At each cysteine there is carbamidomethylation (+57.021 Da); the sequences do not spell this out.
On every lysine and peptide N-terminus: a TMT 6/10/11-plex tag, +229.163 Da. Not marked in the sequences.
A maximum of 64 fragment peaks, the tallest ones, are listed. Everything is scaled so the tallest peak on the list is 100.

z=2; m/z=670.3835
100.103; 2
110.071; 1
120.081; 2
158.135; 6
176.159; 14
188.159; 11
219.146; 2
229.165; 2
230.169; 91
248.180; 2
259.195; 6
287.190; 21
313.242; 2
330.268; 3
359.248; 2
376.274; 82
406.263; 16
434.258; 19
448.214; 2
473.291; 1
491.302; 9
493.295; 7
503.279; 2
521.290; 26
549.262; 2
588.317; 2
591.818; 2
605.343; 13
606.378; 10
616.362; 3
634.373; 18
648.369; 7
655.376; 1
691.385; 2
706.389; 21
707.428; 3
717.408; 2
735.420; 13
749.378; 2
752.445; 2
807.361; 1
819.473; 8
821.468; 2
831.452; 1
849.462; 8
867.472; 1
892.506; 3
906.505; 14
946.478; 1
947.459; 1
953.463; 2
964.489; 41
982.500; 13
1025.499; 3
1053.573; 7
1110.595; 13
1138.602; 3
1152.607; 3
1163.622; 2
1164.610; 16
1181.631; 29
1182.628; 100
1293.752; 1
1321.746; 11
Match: GFSLTNDK
P(correct): 99%
Alternatives: -
Calculated monoisotopic mass: 1338.7549 Da
Matched intensity: 63%
Bond coverage: 7 of 7
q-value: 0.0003
Observed mass: 1338.752 Da
Fragment assignments:
immonium F 120.081
cleaved tag 230.169
a1 259.195
b1 287.190
y1-NH3 359.248
y1 376.274
a2 406.263
b2 434.258
y2-H2O 473.291
y2 491.302
a3 493.295
b3-H2O 503.279
b3 521.290
y3-NH3 588.317
y3 605.343
a4 606.378
b4-H2O 616.362
b4 634.373
y4 706.389
a5 707.428
b5-H2O 717.408
b5 735.420
y5 819.473
a6 821.468
b6-H2O 831.452
b6 849.462
y6 906.505
b7-H2O 946.478
b7-NH3 947.459
b7 964.489
y7 1053.573

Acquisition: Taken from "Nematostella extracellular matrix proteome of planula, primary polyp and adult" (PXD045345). This sample is of Nematostella vectensis origin. Recorded for this sample: material: decellularized mesoglea (extracellular matrix). Peptides were generated by digestion with trypsin. What were the spectra measured on? Q Exactive.